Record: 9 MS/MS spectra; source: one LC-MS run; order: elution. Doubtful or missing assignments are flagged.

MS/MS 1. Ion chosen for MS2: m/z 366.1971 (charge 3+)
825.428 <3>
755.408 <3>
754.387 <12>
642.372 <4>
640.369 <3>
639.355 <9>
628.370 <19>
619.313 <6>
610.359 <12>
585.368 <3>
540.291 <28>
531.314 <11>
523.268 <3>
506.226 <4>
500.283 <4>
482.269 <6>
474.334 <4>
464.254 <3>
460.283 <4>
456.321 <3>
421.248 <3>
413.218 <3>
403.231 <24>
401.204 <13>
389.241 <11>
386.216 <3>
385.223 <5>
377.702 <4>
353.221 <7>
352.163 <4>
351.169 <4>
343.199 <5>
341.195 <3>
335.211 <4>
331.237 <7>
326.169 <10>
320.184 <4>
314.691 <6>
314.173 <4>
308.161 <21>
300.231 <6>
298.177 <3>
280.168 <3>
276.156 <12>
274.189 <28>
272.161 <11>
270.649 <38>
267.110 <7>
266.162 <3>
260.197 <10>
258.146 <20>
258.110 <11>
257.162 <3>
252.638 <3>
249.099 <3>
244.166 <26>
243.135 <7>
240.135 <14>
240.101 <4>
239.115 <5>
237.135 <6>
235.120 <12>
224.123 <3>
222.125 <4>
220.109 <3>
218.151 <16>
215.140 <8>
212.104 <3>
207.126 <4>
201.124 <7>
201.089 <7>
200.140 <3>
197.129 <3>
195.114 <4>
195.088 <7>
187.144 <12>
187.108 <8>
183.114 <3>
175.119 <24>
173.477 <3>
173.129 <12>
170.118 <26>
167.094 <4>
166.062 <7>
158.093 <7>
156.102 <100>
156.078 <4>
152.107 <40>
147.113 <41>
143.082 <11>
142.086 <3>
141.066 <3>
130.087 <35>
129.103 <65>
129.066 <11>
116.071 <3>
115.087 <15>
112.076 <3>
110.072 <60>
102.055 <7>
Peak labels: {"y1 +R": 175.119, "y2 +V": 274.189, "y3 +E": 403.231, "y4 +H": 540.291, "y4++": 270.649, "y5 +V": 639.355, "y5++": 320.184, "y6 +D": 754.387, "y6++": 377.702, "y7 +A": 825.428, "y7++": 413.218, "b2 +K(lac)A": 272.161, "b3 +A": 343.199, "y1-NH3": 158.093, "y2-NH3": 257.162, "y3-H2O": 385.223, "y4-NH3": 523.268, "b3-NH3": 326.169, "a1": 173.129, "a2": 244.166, "internal AAD": 258.110, "internal DVH": 352.163, "imm E": 102.055, "imm H": 110.072}
Top candidate: K(lac)AADVHEVR
Match confidence: 0.85
Monoisotopic mass: 1095.5673 Da; Precursor neutral mass: 1095.569 Da; Stretches of unproven order: K1-A2

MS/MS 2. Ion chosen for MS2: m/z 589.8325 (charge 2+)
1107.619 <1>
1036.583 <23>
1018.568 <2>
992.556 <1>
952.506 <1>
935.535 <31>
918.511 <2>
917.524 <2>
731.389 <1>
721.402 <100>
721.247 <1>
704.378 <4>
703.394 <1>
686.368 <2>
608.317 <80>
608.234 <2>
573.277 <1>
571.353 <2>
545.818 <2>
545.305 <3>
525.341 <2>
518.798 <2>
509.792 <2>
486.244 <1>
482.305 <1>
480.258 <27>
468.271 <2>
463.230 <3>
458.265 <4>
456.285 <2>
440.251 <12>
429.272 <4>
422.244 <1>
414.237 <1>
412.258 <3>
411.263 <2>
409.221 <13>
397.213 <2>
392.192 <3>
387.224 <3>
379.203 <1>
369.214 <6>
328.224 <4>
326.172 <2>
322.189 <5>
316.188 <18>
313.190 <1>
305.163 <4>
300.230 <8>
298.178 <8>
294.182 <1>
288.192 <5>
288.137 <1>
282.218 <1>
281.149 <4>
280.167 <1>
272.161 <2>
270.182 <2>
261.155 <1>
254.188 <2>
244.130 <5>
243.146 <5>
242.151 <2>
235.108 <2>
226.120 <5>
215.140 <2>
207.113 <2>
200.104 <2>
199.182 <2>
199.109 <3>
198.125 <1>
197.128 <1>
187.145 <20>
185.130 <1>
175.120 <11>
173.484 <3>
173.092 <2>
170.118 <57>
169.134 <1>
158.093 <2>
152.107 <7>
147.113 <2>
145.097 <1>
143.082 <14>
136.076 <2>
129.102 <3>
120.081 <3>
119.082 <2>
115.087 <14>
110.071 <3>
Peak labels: {"y1 +R": 175.120, "y2 +F": 322.189, "y3 +S": 409.221, "y4 +A": 480.258, "y5 +Q": 608.317, "y6 +I": 721.402, "y7 +K(hib)": 935.535, "y7++": 468.271, "y8 +T": 1036.583, "y8++": 518.798, "y9 +A": 1107.619, "b2 +AA": 143.082, "b3 +T": 244.130, "b4 +K(hib)": 458.265, "b5 +I": 571.353, "y1-NH3": 158.093, "y2-NH3": 305.163, "y3-NH3": 392.192, "y4-NH3": 463.230, "y6-H2O": 703.394, "y6-NH3": 704.378, "y7-H2O": 917.524, "y7-NH3": 918.511, "y8-H2O": 1018.568, "y8-H2O++": 509.792, "y9-H2O++": 545.305, "b3-H2O": 226.120, "b4-H2O": 440.251, "a2": 115.087, "internal AT-CO": 145.097, "internal AT": 173.092, "internal QA": 200.104, "internal SF-CO": 207.113, "internal SF": 235.108, "internal IQ": 242.151, "internal TK(hib)-CO": 288.192, "internal TK(hib)-H2O": 298.178, "internal K(hib)I-CO": 300.230, "internal IQA": 313.190, "internal TK(hib)": 316.188, "internal K(hib)I": 328.224, "internal ATK(hib)-H2O": 369.214, "internal ATK(hib)": 387.224, "internal TK(hib)I-H2O": 411.263, "internal TK(hib)I": 429.272, "internal K(hib)IQ": 456.285, "imm F": 120.081}
Top candidate: AATK(hib)IQASFR
Match confidence: 0.90
Monoisotopic mass: 1177.6455 Da; Precursor neutral mass: 1177.650 Da; Stretches of unproven order: none

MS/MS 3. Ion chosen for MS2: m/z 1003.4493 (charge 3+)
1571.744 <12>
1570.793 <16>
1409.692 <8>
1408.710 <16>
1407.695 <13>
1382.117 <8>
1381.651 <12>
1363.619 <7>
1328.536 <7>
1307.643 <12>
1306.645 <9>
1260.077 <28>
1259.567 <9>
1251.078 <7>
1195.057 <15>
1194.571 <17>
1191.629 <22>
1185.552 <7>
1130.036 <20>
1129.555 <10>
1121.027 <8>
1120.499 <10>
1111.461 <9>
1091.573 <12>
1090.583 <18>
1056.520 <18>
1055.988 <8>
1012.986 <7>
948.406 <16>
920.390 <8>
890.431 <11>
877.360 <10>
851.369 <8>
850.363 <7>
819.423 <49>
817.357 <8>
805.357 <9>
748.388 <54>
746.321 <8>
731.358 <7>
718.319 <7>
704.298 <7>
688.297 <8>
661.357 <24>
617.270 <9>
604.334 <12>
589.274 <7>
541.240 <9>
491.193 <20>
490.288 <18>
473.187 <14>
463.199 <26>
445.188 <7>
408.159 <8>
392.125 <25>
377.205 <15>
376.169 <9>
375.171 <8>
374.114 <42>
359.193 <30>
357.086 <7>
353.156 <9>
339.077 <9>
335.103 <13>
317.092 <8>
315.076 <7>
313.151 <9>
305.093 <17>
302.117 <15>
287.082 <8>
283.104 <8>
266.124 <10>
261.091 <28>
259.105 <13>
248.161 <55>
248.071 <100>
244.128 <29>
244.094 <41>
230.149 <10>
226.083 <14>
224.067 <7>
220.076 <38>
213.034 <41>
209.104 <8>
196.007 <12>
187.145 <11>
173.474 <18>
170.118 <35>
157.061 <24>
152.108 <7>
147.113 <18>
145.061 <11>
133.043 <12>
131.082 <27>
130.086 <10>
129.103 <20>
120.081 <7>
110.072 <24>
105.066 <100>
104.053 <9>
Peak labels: {"y1 +K": 147.113, "y2 +T": 248.161, "y3 +E": 377.205, "y4 +L": 490.288, "y5 +N": 604.334, "y6 +G": 661.357, "y7 +S": 748.388, "y8 +A": 819.423, "y10 +GK(hib)": 1090.583, "y11 +T": 1191.629, "y12 +D": 1306.645, "y13 +T": 1407.695, "y20++": 1055.988, "y23++ +MEF": 1259.567, "b2 +SC(cam)": 248.071, "b3 +S": 335.103, "b4 +G": 392.125, "b5 +V": 491.193, "y1-H2O": 129.103, "y1-NH3": 130.086, "y2-H2O": 230.149, "y3-H2O": 359.193, "y7-NH3": 731.358, "y21-NH3++": 1121.027, "y22-NH3++": 1185.552, "y23-NH3++": 1251.078, "b3-H2O": 317.092, "b4-H2O": 374.114, "b5-H2O": 473.187, "a2": 220.076, "a5": 463.199, "internal SG": 145.061, "internal HA": 209.104, "internal SGV": 244.128, "internal SGN": 259.105, "internal ME": 261.091, "internal GHA": 266.124, "internal C(cam)SG-H2O": 287.082, "internal C(cam)SG": 305.093, "internal SGHA": 353.156, "internal SGVM": 375.171, "internal MEF": 408.159, "imm M": 104.053, "imm H": 110.072, "imm F": 120.081, "imm C(cam)": 133.043, "y12 13C": 1307.643, "y13 13C": 1408.710}
Top candidate: SC(cam)SGVMEFSTSGHAYTDTGK(hib)ASGNLETK
Match confidence: 0.90
Monoisotopic mass: 3007.3175 Da; Precursor neutral mass: 3007.326 Da; Stretches of unproven order: S1-C2, M6-F8, S9-Y15, G19-K20

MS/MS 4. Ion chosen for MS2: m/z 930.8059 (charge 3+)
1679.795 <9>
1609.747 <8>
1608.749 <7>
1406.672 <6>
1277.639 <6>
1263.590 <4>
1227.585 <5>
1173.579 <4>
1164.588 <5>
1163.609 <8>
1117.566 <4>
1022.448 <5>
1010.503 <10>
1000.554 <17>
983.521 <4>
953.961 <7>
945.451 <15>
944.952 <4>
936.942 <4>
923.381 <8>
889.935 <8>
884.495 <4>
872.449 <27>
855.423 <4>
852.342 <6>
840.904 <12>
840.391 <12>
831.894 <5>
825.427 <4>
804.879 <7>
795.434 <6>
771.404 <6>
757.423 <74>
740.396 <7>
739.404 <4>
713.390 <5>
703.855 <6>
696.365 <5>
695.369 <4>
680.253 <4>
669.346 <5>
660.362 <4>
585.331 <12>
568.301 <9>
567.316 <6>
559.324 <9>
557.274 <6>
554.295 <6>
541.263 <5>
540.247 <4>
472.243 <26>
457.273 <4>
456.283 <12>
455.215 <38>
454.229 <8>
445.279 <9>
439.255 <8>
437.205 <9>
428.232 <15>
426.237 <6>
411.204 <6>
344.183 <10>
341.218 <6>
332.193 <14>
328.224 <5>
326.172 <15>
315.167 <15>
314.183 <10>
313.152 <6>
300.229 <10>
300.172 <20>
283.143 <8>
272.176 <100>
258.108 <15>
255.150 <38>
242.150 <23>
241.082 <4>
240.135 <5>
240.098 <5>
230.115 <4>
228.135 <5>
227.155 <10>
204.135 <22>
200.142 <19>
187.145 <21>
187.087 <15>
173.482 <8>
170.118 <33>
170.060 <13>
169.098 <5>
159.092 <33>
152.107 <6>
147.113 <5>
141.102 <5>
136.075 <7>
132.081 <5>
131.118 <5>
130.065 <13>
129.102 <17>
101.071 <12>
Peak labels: {"y1 +K": 147.113, "y2 +G": 204.135, "y3 +Q": 332.193, "y4 +L": 445.279, "y5 +N": 559.324, "y6 +T": 660.362, "y7 +P": 757.423, "y8 +D": 872.449, "y9 +K": 1000.554, "y10 +Y": 1163.609, "y11 +N": 1277.639, "y12 +E": 1406.672, "y12++": 703.855, "y14 +SD": 1608.749, "y14++": 804.879, "y15 +A": 1679.795, "y15++": 840.391, "y16++ +V": 889.935, "y17++ +Q": 953.961, "y18++ +L": 1010.503, "y19++ +K(hib)": 1117.566, "b2 +WI": 300.172, "b3 +Q": 428.232, "b4 +E": 557.274, "b5 +K(hib)": 771.404, "b6 +L": 884.495, "b19++": 1173.579, "y1-H2O": 129.102, "y3-H2O": 314.183, "y3-NH3": 315.167, "y7-H2O": 739.404, "y7-NH3": 740.396, "y8-NH3": 855.423, "y9-NH3": 983.521, "y15-NH3++": 831.894, "y17-H2O++": 944.952, "y17-NH3++": 945.451, "b3-NH3": 411.204, "b4-NH3": 540.247, "a2": 272.176, "internal QV": 228.135, "internal QE-CO": 230.115, "internal QE-H2O": 240.098, "internal IQ": 242.150, "internal QE": 258.108, "internal K(hib)L-CO": 300.229, "internal PTN": 313.152, "internal EK(hib)-H2O": 326.172, "internal K(hib)L": 328.224, "internal LQV": 341.218, "internal EK(hib)": 344.183, "internal PTNL": 426.237, "internal QEK(hib)-H2O": 454.229, "internal K(hib)LQ": 456.283, "internal QEK(hib)": 472.243, "internal PTNLQ": 554.295, "imm Q": 101.071, "imm Y": 136.075, "imm W": 159.092, "y14 13C": 1609.747}
Top candidate: WIQEK(hib)LQVASDENYKDPTNLQGK
Match confidence: 0.90
Monoisotopic mass: 2789.3872 Da; Precursor neutral mass: 2789.396 Da; Stretches of unproven order: W1-I2, S10-D11

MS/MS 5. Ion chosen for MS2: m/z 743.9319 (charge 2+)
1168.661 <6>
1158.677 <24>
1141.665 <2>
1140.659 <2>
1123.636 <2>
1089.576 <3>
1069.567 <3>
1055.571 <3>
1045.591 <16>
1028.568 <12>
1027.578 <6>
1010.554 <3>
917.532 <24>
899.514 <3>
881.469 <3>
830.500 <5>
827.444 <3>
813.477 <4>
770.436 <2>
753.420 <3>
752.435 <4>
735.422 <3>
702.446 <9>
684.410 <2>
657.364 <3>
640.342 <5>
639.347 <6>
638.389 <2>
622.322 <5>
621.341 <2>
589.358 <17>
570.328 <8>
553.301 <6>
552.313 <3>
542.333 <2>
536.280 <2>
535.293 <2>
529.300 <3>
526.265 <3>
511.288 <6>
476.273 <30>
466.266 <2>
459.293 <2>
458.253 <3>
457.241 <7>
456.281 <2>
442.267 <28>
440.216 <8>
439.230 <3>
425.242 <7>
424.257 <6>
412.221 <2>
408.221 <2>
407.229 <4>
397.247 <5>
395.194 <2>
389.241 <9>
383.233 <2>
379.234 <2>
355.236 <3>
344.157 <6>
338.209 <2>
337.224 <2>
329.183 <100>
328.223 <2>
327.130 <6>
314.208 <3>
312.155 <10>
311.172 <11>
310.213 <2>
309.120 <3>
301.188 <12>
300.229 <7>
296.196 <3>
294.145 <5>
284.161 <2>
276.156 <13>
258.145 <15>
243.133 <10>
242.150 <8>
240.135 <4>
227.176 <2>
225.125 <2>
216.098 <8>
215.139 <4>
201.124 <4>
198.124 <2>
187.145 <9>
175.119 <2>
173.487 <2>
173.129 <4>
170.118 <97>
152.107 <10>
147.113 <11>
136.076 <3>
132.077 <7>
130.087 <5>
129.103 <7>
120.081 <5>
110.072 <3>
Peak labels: {"y1 +K": 147.113, "y2 +E": 276.156, "y3 +I": 389.241, "y4 +S": 476.273, "y5 +L": 589.358, "y6 +L": 702.446, "y7 +Q": 830.500, "y8 +S": 917.532, "y9 +Q": 1045.591, "y10 +L": 1158.677, "b2 +NK(hib)": 329.183, "b3 +L": 442.267, "b4 +Q": 570.328, "b5 +S": 657.364, "y1-H2O": 129.103, "y1-NH3": 130.087, "y2-H2O": 258.145, "y7-NH3": 813.477, "y9-H2O": 1027.578, "y9-NH3": 1028.568, "y10-H2O": 1140.659, "b2-H2O": 311.172, "b2-NH3": 312.155, "b3-H2O": 424.257, "b3-NH3": 425.242, "b4-H2O": 552.313, "b4-NH3": 553.301, "b5-H2O": 639.347, "b7-NH3": 881.469, "a2": 301.188, "a4": 542.333, "parent-NH3++": 735.422, "internal LS-CO": 173.129, "internal LS": 201.124, "internal IE-CO": 215.139, "internal QS": 216.098, "internal IE-H2O": 225.125, "internal LL": 227.176, "internal LQ": 242.150, "internal IE": 243.133, "internal LLS-H2O": 296.196, "internal K(hib)L-CO": 300.229, "internal LLS": 314.208, "internal K(hib)L": 328.223, "internal QSQ": 344.157, "internal QLL": 355.236, "internal K(hib)LQ": 456.281, "internal LQSQ": 457.241, "y10-H2O 13C": 1141.665}
Top candidate: NK(hib)LQSQLLSIEK
Match confidence: 0.90
Monoisotopic mass: 1485.8403 Da; Precursor neutral mass: 1485.849 Da; Stretches of unproven order: N1-K2

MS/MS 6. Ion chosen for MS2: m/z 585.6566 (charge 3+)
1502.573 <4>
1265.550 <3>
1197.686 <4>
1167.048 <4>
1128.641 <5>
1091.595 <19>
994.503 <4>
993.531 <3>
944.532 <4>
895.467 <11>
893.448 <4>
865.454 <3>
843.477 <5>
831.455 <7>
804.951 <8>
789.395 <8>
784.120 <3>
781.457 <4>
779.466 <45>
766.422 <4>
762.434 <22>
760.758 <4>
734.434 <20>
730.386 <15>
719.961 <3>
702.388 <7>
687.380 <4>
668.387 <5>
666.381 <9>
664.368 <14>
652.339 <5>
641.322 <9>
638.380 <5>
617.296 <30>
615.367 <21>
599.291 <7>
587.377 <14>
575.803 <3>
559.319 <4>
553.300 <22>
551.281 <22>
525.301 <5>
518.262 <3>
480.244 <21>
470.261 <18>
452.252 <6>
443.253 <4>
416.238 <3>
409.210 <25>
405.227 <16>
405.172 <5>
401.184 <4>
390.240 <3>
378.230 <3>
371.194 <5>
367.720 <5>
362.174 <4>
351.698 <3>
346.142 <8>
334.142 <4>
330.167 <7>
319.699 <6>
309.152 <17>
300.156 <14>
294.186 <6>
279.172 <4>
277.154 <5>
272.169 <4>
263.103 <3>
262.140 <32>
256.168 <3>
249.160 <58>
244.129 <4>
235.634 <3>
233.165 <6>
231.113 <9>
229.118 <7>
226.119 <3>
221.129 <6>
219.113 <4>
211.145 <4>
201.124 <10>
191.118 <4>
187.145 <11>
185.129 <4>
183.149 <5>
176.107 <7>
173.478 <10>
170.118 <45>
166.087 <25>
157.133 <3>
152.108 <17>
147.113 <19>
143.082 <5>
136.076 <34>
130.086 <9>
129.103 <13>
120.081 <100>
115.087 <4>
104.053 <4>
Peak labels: {"y1 +K": 147.113, "y2 +D": 262.140, "y3 +F": 409.210, "y4 +A": 480.244, "y5 +A": 551.281, "y6 +L": 664.368, "y8 +K(hib)D": 993.531, "b3 +FTR": 405.227, "b5 +PL": 615.367, "b6 +F": 762.434, "b8 +K(hib)D": 1091.595, "y1-H2O": 129.103, "y1-NH3": 130.086, "y2-H2O": 244.129, "b2-H2O": 231.113, "a2": 221.129, "a6": 734.434, "internal LAA": 256.168, "internal DLA": 300.156, "internal AFD": 334.142, "internal DLAA": 371.194, "internal K(hib)DL": 443.253, "imm F": 120.081}
Top candidate: FTRPLFK(hib)DLAAFDK
Match confidence: 0.90
Monoisotopic mass: 1753.9403 Da; Precursor neutral mass: 1753.948 Da; Stretches of unproven order: F1-R3, P4-L5, K7-D8

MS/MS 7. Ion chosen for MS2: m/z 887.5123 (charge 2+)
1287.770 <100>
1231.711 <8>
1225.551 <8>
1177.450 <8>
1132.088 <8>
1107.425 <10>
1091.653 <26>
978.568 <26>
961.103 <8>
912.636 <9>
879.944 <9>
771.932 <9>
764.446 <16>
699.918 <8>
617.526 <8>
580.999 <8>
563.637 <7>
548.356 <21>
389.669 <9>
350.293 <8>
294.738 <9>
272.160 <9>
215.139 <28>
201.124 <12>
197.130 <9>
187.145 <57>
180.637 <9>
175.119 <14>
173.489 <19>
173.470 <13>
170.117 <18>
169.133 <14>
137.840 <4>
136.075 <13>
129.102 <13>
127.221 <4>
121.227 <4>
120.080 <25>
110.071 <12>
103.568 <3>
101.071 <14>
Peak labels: {"y1 +R": 175.119, "y4 +IFL": 548.356, "y7 +K(hib)TD": 978.568, "y8 +L": 1091.653, "y10 +PV": 1287.770, "b2 +TL": 215.139, "b3 +G": 272.160, "y13-NH3++": 771.932, "b2-H2O": 197.130, "a2": 187.145, "imm Q": 101.071, "imm F": 120.080}
Top candidate: TLGSQPVLK(hib)TDIFLR
Match confidence: 0.90
Monoisotopic mass: 1773.0036 Da; Precursor neutral mass: 1773.010 Da; Stretches of unproven order: T1-L2, S4-Q5, P6-V7, K9-D11, I12-L14

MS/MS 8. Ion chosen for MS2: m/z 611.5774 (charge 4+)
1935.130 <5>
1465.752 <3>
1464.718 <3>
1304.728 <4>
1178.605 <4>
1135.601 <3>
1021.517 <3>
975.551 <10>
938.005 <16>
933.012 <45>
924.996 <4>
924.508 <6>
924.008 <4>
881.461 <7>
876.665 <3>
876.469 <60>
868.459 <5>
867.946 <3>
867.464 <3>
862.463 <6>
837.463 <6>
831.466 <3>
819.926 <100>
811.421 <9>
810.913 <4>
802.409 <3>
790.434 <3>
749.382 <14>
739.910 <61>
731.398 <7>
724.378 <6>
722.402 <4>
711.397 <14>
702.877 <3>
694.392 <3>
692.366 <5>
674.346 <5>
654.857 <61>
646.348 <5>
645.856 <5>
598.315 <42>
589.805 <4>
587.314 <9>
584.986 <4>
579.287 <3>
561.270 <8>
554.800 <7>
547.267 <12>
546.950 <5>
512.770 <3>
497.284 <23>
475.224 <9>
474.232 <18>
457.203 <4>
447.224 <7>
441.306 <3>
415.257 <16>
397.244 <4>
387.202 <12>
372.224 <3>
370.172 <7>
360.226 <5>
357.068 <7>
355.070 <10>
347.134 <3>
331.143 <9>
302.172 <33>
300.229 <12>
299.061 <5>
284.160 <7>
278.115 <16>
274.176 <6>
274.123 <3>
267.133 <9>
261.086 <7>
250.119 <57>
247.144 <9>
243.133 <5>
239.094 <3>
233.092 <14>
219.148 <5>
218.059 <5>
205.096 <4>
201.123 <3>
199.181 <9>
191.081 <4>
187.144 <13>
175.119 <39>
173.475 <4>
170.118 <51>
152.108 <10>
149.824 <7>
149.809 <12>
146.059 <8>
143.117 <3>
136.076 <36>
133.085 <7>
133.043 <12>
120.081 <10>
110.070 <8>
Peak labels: {"y1 +R": 175.119, "y3 +PD": 387.202, "y4 +S": 474.232, "y5 +I": 587.314, "y6 +H": 724.378, "y7 +L": 837.463, "y8++ +R": 497.284, "y9++ +D": 554.800, "y10++ +S": 598.315, "y11++ +L": 654.857, "y12++ +L": 711.397, "y13++ +G": 739.910, "y14++ +C(cam)": 819.926, "y14+++": 546.950, "y15++ +L": 876.469, "y16++ +L": 933.012, "b2 +NY": 278.115, "b4 +SK(hib)": 579.287, "b5 +L": 692.366, "y3-NH3": 370.172, "y4-NH3": 457.203, "y8-H2O": 975.551, "y10-NH3": 1178.605, "y10-NH3++": 589.805, "y11-H2O++": 645.856, "y11-NH3++": 646.348, "y13-NH3++": 731.398, "y14-H2O++": 810.913, "y14-NH3++": 811.421, "y15-H2O++": 867.464, "y15-NH3++": 867.946, "y16-H2O++": 924.008, "y16-NH3++": 924.508, "b2-NH3": 261.086, "b3-H2O": 347.134, "b4-H2O": 561.270, "b5-H2O": 674.346, "a2": 250.119, "internal LS": 201.123, "internal C(cam)G": 218.059, "internal LC(cam)": 274.123, "internal SK(hib)-CO": 274.176, "internal SK(hib)-H2O": 284.160, "internal SK(hib)": 302.172, "internal LC(cam)G": 331.143, "internal SK(hib)L-H2O": 397.244, "internal SK(hib)L": 415.257, "internal K(hib)LL": 441.306, "imm H": 110.070, "imm C(cam)": 133.043, "imm Y": 136.076}
Top candidate: NYSK(hib)LLC(cam)GLLSDRLHISPDR
Match confidence: 0.90
Monoisotopic mass: 2442.2689 Da; Precursor neutral mass: 2442.280 Da; Stretches of unproven order: N1-Y2, S3-K4, P18-D19

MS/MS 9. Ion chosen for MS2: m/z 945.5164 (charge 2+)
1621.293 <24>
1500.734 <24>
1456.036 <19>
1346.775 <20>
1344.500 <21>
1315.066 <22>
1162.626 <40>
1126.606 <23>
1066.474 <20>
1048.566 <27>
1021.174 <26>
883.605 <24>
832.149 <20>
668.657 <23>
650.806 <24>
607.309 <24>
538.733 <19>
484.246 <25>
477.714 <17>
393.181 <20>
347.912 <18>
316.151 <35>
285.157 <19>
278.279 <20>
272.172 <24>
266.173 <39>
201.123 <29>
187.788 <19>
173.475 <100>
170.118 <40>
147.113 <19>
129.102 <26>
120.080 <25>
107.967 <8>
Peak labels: {"y1 +K": 147.113, "y3 +MD": 393.181, "y4 +K(hib)": 607.309, "y9": 1048.566, "y10 +N": 1162.626, "b2 +IS": 201.123, "y1-H2O": 129.102, "b5-H2O": 484.246, "internal ING": 285.157, "internal SDL": 316.151}
Top candidate: ISVSDLINGIASLK(hib)MDK
Match confidence: 0.40
Precursor neutral mass: 1889.018 Da

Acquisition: The sample material stems from Mus musculus. Cleaved with trypsin. Acquired on Q Exactive Plus with HCD.